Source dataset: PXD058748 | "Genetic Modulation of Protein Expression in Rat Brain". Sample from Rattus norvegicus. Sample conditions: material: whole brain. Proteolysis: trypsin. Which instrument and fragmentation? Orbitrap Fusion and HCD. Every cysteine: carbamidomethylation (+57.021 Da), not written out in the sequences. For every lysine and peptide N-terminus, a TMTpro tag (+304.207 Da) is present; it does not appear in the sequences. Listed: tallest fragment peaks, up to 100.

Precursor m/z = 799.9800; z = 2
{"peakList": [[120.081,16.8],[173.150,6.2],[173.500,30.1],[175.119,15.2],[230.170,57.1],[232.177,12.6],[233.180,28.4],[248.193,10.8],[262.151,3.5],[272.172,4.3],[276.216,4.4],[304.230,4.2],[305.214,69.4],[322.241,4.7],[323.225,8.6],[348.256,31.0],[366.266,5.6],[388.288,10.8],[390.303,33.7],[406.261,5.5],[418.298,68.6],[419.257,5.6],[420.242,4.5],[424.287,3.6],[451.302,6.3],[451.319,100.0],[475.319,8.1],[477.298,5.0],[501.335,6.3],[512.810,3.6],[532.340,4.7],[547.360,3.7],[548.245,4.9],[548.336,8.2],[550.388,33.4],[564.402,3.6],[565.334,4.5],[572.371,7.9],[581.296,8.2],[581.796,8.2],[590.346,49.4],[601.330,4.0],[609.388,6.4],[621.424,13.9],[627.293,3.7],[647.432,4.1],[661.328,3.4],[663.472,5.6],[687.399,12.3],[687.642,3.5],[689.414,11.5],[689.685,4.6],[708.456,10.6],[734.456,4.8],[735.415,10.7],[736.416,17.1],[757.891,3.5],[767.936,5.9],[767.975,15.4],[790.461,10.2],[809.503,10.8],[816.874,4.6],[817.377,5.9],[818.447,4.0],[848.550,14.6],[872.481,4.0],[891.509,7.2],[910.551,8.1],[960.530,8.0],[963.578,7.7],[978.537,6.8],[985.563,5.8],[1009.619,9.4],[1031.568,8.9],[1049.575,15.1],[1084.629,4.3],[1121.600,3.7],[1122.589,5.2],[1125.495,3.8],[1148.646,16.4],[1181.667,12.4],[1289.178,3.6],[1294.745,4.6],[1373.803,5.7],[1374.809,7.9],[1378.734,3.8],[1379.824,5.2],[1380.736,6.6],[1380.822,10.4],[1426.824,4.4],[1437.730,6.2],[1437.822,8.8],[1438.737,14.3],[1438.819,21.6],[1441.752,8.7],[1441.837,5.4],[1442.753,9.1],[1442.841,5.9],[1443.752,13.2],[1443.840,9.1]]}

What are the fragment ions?
451.319 = y1; 550.388 = y2; 621.424 = y3; 708.456 = y4; 809.503 = y5; 910.551 = y6; 1009.619 = y7; 1181.667 = y9; 418.298 = b1; 475.319 = b2; 590.346 = b3; 689.414 = b4; 790.461 = b5; 891.509 = b6; 978.537 = b7; 1049.575 = b8; 1148.646 = b9; 960.530 = b7-H2O; 1031.568 = b8-H2O; 390.303 = a1; 305.214 = tag ion

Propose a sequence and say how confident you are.
IGDVTTSAVK (prob. 99%)